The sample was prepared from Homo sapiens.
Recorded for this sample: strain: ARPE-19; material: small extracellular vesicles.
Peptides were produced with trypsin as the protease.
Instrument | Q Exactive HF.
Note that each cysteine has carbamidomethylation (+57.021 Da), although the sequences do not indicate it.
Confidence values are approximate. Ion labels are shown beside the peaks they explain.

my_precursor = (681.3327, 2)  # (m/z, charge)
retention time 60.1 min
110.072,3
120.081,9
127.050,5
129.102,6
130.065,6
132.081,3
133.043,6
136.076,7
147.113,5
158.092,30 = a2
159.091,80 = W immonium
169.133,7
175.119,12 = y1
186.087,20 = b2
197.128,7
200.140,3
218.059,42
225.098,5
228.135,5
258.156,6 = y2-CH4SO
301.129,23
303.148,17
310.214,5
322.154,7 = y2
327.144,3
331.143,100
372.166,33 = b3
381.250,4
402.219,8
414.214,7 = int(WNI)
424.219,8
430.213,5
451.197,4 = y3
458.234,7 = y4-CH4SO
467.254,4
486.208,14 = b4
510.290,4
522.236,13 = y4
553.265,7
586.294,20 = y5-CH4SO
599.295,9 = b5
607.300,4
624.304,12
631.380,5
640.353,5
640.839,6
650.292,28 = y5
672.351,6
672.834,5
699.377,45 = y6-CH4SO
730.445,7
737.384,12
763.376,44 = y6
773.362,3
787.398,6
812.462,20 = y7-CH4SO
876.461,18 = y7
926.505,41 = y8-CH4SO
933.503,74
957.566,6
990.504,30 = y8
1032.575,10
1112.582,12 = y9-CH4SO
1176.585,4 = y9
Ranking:
- NAWNIIQAEM(ox)R (high)
Molecular formula: C58H92N18O18S
Calculated mass: 1360.6558 Da
Bonds covered: 9 of 10
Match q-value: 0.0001
Protein's organism: Homo sapiens